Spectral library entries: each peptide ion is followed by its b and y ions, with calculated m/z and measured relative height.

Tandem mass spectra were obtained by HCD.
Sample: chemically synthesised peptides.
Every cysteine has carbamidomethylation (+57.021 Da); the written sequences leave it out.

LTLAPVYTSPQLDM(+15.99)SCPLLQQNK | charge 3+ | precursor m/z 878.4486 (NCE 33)
{147.113, 17%} y1
{215.139, 36%} b2
{261.156, 24%} y2
{328.223, 17%} b3
{389.214, 20%} y3
{399.260, 19%} b4
{420.751, 10%} y7++
{496.313, 3%} b5
{517.273, 37%} y4
{595.381, 6%} b6
{630.357, 39%} y5
{743.441, 6%} y6
{758.445, 5%} b7
{840.494, 100%} y7
{859.492, 4%} b8

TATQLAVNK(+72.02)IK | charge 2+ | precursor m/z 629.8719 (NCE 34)
{147.113, 13%} y1
{173.092, 44%} b2
{260.197, 6%} y2
{274.140, 8%} b3
{402.198, 8%} b4
{460.313, 13%} y3
{515.282, 5%} b5
{543.830, 1%} y9++
{574.356, 38%} y4
{586.320, 2%} b6
{673.424, 42%} y5
{685.388, 1%} b7
{744.461, 100%} y6
{857.545, 82%} y7
{985.604, 16%} y8
{1086.652, 18%} y9

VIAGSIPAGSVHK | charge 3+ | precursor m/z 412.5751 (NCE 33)
{147.113, 19%} y1
{213.160, 20%} b2
{284.172, 39%} y2
{284.197, 3%} b3
{341.218, 2%} b4
{348.195, 31%} y7++
{383.240, 4%} y3
{428.250, 5%} b5
{470.272, 4%} y4
{527.294, 23%} y5
{541.334, 1%} b6
{598.331, 32%} y6
{695.383, 100%} y7
{808.468, 3%} y8
{952.521, 3%} y10

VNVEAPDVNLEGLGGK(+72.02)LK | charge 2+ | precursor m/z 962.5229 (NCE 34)
{147.113, 14%} y1
{214.119, 96%} b2
{260.197, 20%} y2
{313.187, 25%} b3
{442.230, 12%} b4
{460.313, 6%} y3
{513.267, 6%} b5
{517.334, 8%} y4
{574.356, 30%} y5
{687.440, 10%} y6
{706.393, 5%} y13++
{744.461, 43%} y7
{873.504, 24%} y8
{986.588, 17%} y9
{1051.542, 4%} b10
{1100.631, 28%} y10
{1199.699, 19%} y11
{1314.726, 6%} y12
{1411.779, 100%} y13
{1482.816, 24%} y14
{1611.859, 9%} y15

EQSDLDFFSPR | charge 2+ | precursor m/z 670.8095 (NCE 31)
{175.119, 46%} y1
{258.108, 36%} b2
{272.172, 42%} y2
{345.140, 6%} b3
{359.204, 46%} y3
{441.229, 11%} y7++
{460.167, 5%} b4
{506.272, 34%} y4
{542.259, 14%} y9++
{653.341, 100%} y5
{768.367, 90%} y6
{881.452, 35%} y7
{996.479, 22%} y8
{1083.510, 67%} y9
{1211.569, 1%} y10

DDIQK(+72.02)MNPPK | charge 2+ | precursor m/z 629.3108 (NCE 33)
{147.113, 14%} y1
{231.061, 15%} b2
{244.166, 26%} y2
{341.218, 100%} y3
{344.145, 10%} b3
{393.713, 1%} y6++
{455.261, 17%} y4
{457.742, 4%} y7++
{472.204, 4%} b4
{514.284, 2%} y8++
{556.258, 4%} b9++
{586.302, 31%} y5
{672.320, 11%} b5
{786.418, 38%} y6
{803.360, 2%} b6
{914.476, 28%} y7
{917.403, 1%} b7
{1027.560, 4%} y8

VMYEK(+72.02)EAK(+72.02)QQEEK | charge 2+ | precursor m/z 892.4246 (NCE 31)
{147.113, 30%} y1
{231.116, 100%} b2
{276.155, 25%} y2
{394.180, 22%} b3
{405.198, 20%} y3
{523.222, 12%} b4
{531.259, 2%} y8++
{533.257, 29%} y4
{631.317, 16%} y9++
{661.315, 38%} y5
{690.329, 1%} b10++
{695.838, 1%} y10++
{723.338, 9%} b5
{777.370, 5%} y11++
{842.890, 1%} y12++
{852.381, 6%} b6
{861.431, 53%} y6
{923.418, 5%} b7
{932.468, 66%} y7
{1061.511, 80%} y8
{1123.534, 2%} b8
{1251.593, 2%} b9
{1261.627, 57%} y9
{1390.670, 27%} y10
{1508.694, 1%} b11
{1553.733, 31%} y11
{1684.773, 1%} y12

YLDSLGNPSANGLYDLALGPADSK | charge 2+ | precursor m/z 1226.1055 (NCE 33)
{147.113, 9%} y1
{234.145, 28%} y2
{277.155, 16%} b2
{349.172, 12%} y3
{392.182, 19%} b3
{479.214, 14%} b4
{517.262, 42%} y5
{574.283, 100%} y6
{649.319, 6%} b6
{687.367, 45%} y7
{758.404, 52%} y8
{871.488, 22%} y9
{986.515, 24%} y10
{1149.579, 15%} y11
{1319.684, 18%} y13
{1433.727, 11%} y14
{1504.764, 7%} y15
{1591.796, 8%} y16
{1688.849, 32%} y17
{1859.913, 7%} y19

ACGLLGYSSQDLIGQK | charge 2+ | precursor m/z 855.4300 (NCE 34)
{147.113, 100%} y1
{232.075, 23%} b2
{289.096, 77%} b3
{332.193, 33%} y3
{402.181, 16%} b4
{445.277, 18%} y4
{515.265, 29%} b5
{558.361, 20%} y5
{975.511, 28%} y9
{1195.595, 50%} y11

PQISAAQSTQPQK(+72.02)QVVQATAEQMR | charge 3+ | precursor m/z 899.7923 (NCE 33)
{175.119, 28%} y1
{226.119, 73%} b2
{306.159, 7%} y2
{339.203, 25%} b3
{426.235, 48%} b4
{434.218, 17%} y3
{497.272, 11%} b5
{563.261, 15%} y4
{568.309, 17%} b6
{634.298, 29%} y5
{696.367, 27%} b7
{719.370, 13%} b13++
{735.345, 37%} y6
{783.400, 13%} b8
{806.383, 59%} y7
{832.934, 4%} b15++
{843.436, 31%} y14++
{884.447, 5%} b9
{934.441, 82%} y8
{1012.506, 41%} b10
{1033.510, 100%} y9
{1132.578, 49%} y10
{1132.579, 49%} b21++
{1237.617, 12%} b12
{1260.636, 47%} y11
{1437.733, 3%} b13
{1460.753, 18%} y12
{1685.864, 12%} y14